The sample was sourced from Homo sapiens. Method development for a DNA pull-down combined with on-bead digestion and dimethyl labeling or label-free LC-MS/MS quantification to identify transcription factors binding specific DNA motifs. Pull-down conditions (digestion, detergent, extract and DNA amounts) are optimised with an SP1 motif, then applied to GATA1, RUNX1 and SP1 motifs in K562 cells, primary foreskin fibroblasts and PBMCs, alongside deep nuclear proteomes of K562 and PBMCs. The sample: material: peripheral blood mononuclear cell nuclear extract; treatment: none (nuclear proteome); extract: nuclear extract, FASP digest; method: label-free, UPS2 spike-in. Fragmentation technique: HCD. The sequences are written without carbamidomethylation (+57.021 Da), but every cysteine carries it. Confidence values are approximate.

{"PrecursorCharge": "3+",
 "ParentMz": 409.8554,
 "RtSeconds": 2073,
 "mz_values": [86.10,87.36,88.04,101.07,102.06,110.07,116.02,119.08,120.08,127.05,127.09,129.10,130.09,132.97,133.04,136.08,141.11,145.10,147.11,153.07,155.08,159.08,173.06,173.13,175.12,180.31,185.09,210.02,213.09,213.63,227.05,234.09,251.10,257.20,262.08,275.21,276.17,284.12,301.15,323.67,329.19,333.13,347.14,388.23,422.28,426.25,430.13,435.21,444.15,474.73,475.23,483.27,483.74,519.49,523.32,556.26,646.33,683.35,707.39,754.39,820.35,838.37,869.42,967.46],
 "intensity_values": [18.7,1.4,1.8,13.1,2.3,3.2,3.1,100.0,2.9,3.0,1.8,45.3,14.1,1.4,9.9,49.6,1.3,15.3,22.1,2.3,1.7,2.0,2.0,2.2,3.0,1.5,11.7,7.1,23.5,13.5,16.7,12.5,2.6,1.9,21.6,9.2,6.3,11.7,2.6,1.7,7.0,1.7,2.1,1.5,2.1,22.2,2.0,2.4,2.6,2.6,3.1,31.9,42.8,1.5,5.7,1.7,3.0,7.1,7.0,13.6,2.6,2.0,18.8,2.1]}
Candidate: TCPDACTFKK, near certain, 99%
Formula: C51H82N14O17S2; Monoisotopic mass: 1226.5424 Da; Mass error: +1.6 ppm; Bond coverage: 8 of 9; Organism: Homo sapiens; Measured neutral mass: 1226.544 Da
Peak labels: 88.04 is immonium D | 120.08 is immonium F | 129.10 is y1-H2O | 130.09 is y1-NH3 | 133.04 is immonium C(cam) | 147.11 is y1 | 234.09 is a2 | 257.20 is y2-H2O | 262.08 is b2 | 275.21 is y2 | 284.12 is internal-PDA | 422.28 is y3 | 435.21 is y7^2 | 444.15 is internal-CPDA | 474.73 is y8-H2O^2 | 483.74 is y8^2 | 523.32 is y4 | 683.35 is y5 | 754.39 is y6 | 869.42 is y7